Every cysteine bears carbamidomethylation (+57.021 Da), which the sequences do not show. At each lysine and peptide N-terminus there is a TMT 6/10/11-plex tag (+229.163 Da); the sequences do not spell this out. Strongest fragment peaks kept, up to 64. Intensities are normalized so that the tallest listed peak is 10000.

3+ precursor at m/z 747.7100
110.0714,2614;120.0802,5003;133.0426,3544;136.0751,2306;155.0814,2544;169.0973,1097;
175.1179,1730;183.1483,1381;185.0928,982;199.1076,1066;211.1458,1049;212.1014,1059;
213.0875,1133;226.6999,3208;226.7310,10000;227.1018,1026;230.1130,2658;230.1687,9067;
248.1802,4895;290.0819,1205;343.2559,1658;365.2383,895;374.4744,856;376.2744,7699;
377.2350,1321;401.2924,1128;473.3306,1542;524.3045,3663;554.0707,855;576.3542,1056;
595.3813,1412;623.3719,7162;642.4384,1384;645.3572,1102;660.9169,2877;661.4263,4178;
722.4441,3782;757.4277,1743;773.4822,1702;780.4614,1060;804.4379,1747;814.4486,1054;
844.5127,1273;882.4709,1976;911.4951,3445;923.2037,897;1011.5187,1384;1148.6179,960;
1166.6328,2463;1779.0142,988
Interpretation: FFVVCEPGTPNM[Oxidation]ESLLR
Confidence in the match: 99%
Modified residues: oxidation on M12
Bond coverage: 8 of 16
Protein match: Trafficking protein particle complex subunit (AXX17_At5g01410, A0A178URB8)
Protein positions: 80-96
Neutral mass: 2240.108 Da
Residues the ladder does not order: P7-S14
Peak identities: {"230.1687": "tag ion", "623.3719": "b(3)", "120.0802": "Imm-F", "722.4441": "b(4)", "524.3045": "b(2)", "133.0426": "Imm-C(cam)", "911.4951": "y(8)-CH4SO", "882.4709": "b(5)", "175.1179": "y(1)", "595.3813": "a(3)", "1011.5187": "b(6)", "377.2350": "b(1)", "401.2924": "y(3)", "814.4486": "y(7)-CH4SO"}

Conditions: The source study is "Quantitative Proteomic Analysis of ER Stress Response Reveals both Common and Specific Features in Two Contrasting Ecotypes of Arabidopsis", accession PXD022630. The biological source of the sample is Arabidopsis thaliana. Experimental condition: material: whole seedlings. Protease: trypsin. Tandem mass spectra were obtained on Q Exactive by means of HCD fragmentation.